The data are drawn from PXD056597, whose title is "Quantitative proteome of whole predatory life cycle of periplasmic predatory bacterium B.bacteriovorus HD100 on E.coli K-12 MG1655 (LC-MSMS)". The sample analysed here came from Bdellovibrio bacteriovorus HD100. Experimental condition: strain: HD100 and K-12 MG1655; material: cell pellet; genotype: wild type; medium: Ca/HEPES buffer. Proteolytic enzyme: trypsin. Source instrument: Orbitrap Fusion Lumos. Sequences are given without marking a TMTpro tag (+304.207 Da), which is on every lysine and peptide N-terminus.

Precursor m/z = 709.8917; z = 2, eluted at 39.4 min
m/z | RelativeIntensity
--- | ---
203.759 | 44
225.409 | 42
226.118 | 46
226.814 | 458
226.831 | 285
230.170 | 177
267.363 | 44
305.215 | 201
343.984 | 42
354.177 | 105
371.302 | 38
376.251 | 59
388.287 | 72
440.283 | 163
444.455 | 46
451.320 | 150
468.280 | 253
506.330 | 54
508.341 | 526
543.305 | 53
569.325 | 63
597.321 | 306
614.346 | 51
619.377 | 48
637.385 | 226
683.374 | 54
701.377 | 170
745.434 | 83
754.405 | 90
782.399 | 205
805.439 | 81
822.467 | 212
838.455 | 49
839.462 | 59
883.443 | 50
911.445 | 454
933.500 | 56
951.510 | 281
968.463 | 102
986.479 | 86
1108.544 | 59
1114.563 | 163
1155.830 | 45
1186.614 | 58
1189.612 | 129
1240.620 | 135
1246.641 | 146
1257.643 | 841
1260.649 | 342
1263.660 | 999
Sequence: YENAEGK (0.98)
Mods: only the fixed ones; Calculated monoisotopic mass: 1417.7698 Da; Matched intensity: 43%; Backbone bonds with an ion: 5 of 6; Protein match: tRNA threonylcarbamoyladenosine biosynthesis protein TsaE (Bd1933, Q6MLS3); Position in protein: 70-76; Taxon: Bdellovibrio bacteriovorus; Order not shown by the fragments: N3-A4
Fragment assignments:
451.320	y1 +K
508.341	y2 +G
637.385	y3 +E
822.467	y5 +NA
951.510	y6 +E
468.280	b1 +Y
597.321	b2 +E
782.399	b4 +NA
911.445	b5 +E
968.463	b6 +G
619.377	y3-H2O
805.439	y5-NH3
933.500	y6-H2O
440.283	a1
569.325	a2
683.374	a3
754.405	a4
701.377	prec-NH3^2
305.215	tag ion